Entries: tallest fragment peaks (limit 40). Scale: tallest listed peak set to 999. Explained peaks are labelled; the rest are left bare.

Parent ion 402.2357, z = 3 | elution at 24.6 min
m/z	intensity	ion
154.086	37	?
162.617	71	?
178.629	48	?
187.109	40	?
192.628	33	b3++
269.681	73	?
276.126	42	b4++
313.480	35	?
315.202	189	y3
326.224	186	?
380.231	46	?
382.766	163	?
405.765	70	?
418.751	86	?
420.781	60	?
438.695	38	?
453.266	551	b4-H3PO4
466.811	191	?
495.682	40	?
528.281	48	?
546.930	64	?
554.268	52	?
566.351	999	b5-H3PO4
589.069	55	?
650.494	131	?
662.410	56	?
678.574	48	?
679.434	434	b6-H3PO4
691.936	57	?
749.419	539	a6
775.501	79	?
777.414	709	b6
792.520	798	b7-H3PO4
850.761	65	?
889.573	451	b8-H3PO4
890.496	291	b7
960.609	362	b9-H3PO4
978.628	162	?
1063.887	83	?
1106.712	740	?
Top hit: RRAS[Phospho]ILLPAK (99%)
Modifications: phosphorylation on S4
Chemical formula: C50H94N17O15P
Theoretical neutral mass: 1203.6853 Da
Precursor mass error: -0.0 ppm
Share of listed intensity explained: 66%
Backbone bonds with an ion: 4 of 9
Source protein: Rho guanine nucleotide exchange factor 17 (arhgef17, A0A6P6RC59)
Order taken from the database: R1-A3, P8-K10

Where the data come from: Sampled organism(s): Carassius carassius. Experimental condition: material: brain; extract: phosphopeptides (TiO2 enrichment). Cleaved with trypsin. The mass spectrometer used for acquisition was Q Exactive.